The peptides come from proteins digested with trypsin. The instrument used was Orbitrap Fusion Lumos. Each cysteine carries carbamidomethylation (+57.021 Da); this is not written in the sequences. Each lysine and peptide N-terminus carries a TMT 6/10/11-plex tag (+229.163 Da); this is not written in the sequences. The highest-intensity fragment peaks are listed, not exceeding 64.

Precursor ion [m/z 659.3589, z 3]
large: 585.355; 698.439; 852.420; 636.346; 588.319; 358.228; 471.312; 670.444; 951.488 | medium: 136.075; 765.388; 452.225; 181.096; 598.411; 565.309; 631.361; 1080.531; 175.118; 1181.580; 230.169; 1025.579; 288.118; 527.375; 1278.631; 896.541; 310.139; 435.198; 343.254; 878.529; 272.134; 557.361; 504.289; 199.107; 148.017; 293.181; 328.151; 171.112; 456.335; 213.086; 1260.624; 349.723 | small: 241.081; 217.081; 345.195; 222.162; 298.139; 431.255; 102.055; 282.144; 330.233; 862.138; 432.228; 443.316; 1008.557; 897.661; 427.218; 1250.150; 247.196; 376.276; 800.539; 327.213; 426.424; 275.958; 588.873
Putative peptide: QINLPTEVSEAIYNR
Chance of being right: 99%
Runners-up: none
Modifications: only the fixed ones
Error: -1.5 ppm
Share of listed intensity explained: 78%
Bond coverage: 13 of 14
Stretches of unproven order: Y13-N14
Peak labels:
175.12	y1
452.23	y3
565.31	y4
636.35	y5
765.39	y6
852.42	y7
951.49	y8
1080.53	y9
1181.58	y10
1278.63	y11
358.23	b1
471.31	b2
585.36	b3
698.44	b4
896.54	b6
1025.58	b7
272.13	y2-NH3
435.20	y3-NH3
1260.62	y11-H2O
878.53	b6-H2O
1008.56	b7-NH3
330.23	a1
443.32	a2
557.36	a3
670.44	a4
171.11	int. PT-CO
181.10	int. PT-H2O
199.11	int. PT
217.08	int. SE
288.12	int. SEA
310.14	int. PTE-H2O
328.15	int. PTE
427.22	int. PTEV
102.06	immonium E
136.08	immonium Y
230.17	cleaved tag